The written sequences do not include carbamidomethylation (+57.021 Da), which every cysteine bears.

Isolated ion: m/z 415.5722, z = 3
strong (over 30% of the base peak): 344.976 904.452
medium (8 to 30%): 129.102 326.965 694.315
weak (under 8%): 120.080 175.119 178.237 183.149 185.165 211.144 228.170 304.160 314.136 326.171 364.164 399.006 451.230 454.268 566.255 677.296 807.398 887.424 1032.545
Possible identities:
- IVKPIQDFER	99%
Mods: none
Chemical formula: C57H93N15O16
Calculated mass: 1243.6925 Da
Cleavages seen: 8 of 9
Order not shown by the fragments: I1-V2
Assigned peaks: 175.12 [y1], 304.16 [y2], 451.23 [y3], 566.26 [y4], 694.32 [y5], 807.40 [y6], 904.45 [y7], 1032.55 [y8], 887.42 [y7-NH3], 211.14 [b4-NH3++], 185.17 [a2], 120.08 [imm(F)]

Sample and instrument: Species in the dataset: Spodoptera frugiperda and Trichoplusia ni. Conditions of this sample: strain: High Five; material: cells; extract: tryptic peptides, high pH reversed-phase prefractionated; method: MaxQuant Andromeda peak list, HCD FTMS. Enzyme: trypsin. Peaks come from MaxQuant's processed lists, in which most multiply charged fragments are given as 1+.